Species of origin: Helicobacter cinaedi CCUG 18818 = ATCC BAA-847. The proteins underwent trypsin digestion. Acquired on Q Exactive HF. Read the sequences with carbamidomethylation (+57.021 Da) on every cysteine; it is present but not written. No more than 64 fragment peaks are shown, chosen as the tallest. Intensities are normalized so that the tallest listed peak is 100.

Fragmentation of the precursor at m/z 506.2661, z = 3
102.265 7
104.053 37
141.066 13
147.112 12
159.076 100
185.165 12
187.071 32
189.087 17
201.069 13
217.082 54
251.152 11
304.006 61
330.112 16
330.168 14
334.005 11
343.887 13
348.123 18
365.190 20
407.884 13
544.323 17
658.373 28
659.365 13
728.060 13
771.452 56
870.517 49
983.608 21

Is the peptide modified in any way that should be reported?
Nope.

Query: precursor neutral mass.
By the relation M = (m/z − 1.00728) × 3, M is 1515.776 Da.

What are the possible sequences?
DAMSEIVLNHLFK
Conf.: firm, 99%
Could also be: -

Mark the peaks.
159.076 a2, 771.452 y6, 217.082 internal SE, 870.517 y7, 104.053 imm. M, 187.071 b2, 658.373 y5, 983.608 y8, 348.123 internal MSE, 544.323 y4, 189.087 internal SE-CO, 330.112 internal MSE-H2O, 330.168 internal SEI, 147.112 y1, 251.152 internal HL

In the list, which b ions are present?
b2.

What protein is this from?
DNA gyrase subunit A (gyrA, A0ABN0BA72), residues 309 to 321.

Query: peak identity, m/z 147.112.
At m/z 147.112 the ion is y1, which denotes the last residue (K), charge 1+.

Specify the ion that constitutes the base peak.
The signal at m/z 159.076 is annotated a2: the first 2 residues (DA), charge 1+, minus CO.